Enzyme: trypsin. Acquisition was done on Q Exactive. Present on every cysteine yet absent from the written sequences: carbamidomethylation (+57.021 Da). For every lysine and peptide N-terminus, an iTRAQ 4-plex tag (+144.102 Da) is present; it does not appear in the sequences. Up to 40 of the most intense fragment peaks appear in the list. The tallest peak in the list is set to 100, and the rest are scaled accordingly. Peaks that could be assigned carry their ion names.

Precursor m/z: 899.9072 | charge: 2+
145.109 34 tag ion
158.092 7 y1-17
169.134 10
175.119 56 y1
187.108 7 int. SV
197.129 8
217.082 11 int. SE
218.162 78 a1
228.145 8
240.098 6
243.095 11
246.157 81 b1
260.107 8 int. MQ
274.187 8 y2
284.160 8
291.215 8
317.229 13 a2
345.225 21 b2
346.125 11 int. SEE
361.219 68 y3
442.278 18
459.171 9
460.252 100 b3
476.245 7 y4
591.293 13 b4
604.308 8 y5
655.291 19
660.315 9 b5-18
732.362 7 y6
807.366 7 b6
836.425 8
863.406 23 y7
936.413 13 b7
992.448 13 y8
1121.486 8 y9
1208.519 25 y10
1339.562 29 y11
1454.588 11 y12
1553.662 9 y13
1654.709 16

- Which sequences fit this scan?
  1. TVDMSEEMQQDSVR | 99%

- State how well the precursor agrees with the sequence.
  By calculation the m/z is 899.9070, which means an error of +0.2 ppm.